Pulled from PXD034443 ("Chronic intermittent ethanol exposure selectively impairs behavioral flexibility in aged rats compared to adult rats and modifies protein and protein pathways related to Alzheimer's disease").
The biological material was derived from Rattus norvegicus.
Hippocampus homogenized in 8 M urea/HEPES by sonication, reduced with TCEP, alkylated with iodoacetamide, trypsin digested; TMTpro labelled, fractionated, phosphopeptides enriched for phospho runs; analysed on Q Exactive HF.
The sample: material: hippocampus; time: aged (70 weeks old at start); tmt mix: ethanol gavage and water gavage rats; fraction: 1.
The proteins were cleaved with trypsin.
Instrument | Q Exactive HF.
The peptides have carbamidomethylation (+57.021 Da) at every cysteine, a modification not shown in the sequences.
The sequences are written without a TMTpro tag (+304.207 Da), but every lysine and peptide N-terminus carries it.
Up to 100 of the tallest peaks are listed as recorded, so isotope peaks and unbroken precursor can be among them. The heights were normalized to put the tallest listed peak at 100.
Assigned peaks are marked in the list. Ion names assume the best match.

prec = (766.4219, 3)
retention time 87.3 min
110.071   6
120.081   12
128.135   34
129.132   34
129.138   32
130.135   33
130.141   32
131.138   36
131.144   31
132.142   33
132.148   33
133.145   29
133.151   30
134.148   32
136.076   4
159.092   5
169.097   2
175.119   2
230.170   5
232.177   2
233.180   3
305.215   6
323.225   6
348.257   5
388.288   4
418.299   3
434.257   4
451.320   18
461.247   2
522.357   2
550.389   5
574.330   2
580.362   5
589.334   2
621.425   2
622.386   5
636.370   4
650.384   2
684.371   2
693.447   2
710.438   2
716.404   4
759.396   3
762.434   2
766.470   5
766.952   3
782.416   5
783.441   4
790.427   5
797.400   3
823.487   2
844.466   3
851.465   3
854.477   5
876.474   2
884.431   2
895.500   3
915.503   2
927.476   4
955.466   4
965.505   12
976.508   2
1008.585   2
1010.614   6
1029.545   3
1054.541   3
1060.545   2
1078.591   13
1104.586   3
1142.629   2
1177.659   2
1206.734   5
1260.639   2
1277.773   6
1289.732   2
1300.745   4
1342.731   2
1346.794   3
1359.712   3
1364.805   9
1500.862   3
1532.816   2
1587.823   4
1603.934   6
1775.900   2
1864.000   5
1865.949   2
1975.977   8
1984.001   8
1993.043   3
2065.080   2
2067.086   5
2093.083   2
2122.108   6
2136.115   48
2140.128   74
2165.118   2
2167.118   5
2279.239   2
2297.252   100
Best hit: no peptide assigned
Observed mass: 2296.244 Da